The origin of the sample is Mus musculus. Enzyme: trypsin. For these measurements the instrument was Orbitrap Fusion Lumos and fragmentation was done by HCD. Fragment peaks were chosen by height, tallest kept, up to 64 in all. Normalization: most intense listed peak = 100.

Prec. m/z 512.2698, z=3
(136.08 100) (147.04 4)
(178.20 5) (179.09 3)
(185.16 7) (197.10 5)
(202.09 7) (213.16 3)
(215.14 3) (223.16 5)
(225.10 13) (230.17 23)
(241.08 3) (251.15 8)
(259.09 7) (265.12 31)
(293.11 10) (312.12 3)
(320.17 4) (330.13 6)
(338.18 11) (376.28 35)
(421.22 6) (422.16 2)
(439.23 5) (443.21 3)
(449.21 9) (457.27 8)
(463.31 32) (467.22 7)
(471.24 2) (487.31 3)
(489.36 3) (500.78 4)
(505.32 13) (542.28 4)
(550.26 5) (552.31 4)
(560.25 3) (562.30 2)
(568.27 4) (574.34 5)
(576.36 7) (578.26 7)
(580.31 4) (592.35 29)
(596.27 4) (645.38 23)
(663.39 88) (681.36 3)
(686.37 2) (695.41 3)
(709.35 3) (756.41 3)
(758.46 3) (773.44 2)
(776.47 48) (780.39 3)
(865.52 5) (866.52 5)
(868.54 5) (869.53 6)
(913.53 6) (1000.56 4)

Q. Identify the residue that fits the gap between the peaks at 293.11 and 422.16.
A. The separation is 129.05, consistent with glutamate (E) at residue mass 129.04.

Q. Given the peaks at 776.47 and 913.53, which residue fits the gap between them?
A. For a gap of 137.06, the match is histidine (H), with residue mass 137.06.

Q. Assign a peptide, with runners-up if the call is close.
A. YEELSHLAESK[+229.1629] (99%)

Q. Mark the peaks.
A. {"136.08": "immonium Y", "197.10": "SH-CO internal", "223.16": "y2-H2O++", "225.10": "SH internal", "230.17": "cleaved tag", "241.08": "EE-H2O internal", "251.15": "HL internal", "259.09": "EE internal", "265.12": "a2", "293.11": "b2", "320.17": "LSH-H2O internal", "338.18": "LSH internal", "376.28": "y1", "422.16": "b3", "457.27": "y6++", "463.31": "y2", "467.22": "ELSH internal", "500.78": "y7++", "574.34": "y3-H2O", "592.35": "y3", "645.38": "y4-H2O", "663.39": "y4", "686.37": "y10++", "758.46": "y5-H2O", "776.47": "y5", "913.53": "y6", "1000.56": "y7"}

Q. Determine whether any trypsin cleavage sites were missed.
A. None were missed.